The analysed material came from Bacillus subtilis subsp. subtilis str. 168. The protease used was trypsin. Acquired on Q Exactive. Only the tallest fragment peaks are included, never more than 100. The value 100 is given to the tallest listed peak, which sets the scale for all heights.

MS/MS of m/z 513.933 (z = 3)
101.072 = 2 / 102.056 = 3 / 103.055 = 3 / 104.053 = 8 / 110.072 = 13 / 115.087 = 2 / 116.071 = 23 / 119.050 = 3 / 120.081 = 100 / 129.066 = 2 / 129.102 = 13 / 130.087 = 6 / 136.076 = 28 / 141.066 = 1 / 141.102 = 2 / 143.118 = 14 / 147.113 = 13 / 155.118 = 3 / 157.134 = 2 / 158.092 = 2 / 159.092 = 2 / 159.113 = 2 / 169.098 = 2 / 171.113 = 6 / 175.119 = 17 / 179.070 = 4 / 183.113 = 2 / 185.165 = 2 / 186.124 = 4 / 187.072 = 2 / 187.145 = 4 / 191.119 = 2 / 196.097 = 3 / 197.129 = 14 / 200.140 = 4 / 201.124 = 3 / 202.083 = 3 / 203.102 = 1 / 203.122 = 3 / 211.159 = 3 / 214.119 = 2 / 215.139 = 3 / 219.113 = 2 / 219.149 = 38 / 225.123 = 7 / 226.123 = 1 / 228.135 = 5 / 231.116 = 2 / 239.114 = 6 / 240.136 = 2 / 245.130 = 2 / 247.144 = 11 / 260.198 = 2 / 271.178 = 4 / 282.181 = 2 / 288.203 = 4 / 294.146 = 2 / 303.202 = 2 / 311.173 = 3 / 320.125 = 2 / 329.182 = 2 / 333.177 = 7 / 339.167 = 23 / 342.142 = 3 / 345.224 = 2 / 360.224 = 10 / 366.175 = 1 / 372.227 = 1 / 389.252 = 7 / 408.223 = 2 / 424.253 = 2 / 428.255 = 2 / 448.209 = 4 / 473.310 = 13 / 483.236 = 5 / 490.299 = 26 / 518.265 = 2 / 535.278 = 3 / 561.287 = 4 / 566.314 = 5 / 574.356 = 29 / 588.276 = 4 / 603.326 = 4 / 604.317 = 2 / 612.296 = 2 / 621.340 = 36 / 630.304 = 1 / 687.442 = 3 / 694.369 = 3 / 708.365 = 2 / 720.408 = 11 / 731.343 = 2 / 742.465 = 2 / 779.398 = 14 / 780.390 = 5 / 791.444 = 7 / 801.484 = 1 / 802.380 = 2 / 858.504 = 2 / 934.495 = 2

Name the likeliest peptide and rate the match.
FVNSGTE(+14.02)AVMTTIR
Probability: 90%
Other contenders: none

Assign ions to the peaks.
120.081 = Imm-F; 219.149 = a2+; 621.340 = y5+; 490.299 = y4+; 175.119 = y1+; 197.129 = int TI-H2O; 143.118 = int AV-CO; 247.144 = b2+; 720.408 = y6+; 104.053 = Imm-M; 791.444 = y7+; 389.252 = y3+; 171.113 = int AV; 588.276 = b6-H2O+; 271.178 = y2-NH3+; 186.124 = y3-H2O++; 288.203 = y2+; 187.145 = int TI-CO; 603.326 = y5-H2O+; 215.139 = int TI; 311.173 = y5++; 202.083 = int NS; 203.122 = int VM-CO; 231.116 = int VM; 934.495 = y8+; 214.119 = int VN; 158.092 = y1-NH3+; 731.343 = b7-H2O+; 604.317 = y5-NH3+; 802.380 = b8-H2O+; 372.227 = y3-NH3+; 203.102 = int TT

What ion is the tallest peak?
At m/z 120.081 the ion is Imm-F, which denotes the immonium ion of phenylalanine.

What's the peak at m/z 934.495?
The peak at m/z 934.495 comes from y8+, that is, the last 8 residues (EAVMTTIR), charge 1+.

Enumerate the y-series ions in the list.
y1, y2, y3, y4, y5, y6, y7 and y8.